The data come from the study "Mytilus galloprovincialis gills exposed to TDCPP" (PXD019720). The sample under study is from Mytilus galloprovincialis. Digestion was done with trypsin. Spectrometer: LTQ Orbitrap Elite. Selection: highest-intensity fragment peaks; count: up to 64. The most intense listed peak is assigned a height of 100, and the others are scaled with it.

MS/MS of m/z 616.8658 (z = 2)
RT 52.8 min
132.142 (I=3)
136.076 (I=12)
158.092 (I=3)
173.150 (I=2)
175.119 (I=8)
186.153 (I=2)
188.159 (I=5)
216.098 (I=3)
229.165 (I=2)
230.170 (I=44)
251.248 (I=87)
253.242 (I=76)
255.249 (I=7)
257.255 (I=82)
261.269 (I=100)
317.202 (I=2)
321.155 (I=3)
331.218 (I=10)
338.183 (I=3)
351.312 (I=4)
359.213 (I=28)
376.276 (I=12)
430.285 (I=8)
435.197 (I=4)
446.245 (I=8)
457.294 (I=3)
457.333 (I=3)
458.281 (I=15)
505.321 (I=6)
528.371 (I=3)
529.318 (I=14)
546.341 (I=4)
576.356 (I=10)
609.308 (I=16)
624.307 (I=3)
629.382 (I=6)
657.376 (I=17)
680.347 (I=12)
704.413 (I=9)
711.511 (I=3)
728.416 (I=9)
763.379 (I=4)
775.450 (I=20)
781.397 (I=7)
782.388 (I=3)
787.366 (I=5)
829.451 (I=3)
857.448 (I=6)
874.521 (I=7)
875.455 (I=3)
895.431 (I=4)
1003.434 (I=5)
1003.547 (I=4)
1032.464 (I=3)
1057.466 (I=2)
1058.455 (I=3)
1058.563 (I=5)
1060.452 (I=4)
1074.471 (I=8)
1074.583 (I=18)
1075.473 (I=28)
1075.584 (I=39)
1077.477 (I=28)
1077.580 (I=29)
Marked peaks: whole tag = 230.17, a1 = 331.22, b1 = 359.21, y1 = 376.28, a2 = 430.29, b2 = 458.28, y2 = 505.32, b3 = 529.32, y3 = 576.36, a4 = 629.38, b4 = 657.38, y4 = 704.41, b5 = 728.42, y5 = 775.45, y6 = 874.52
Sequence: [+229.1629]-EVAQAEK[+229.1629], 99%
Formula: C48[13C]8H95N11[15N]2O17; Precursor mass error: -0.6 ppm; Matched intensity: 24%; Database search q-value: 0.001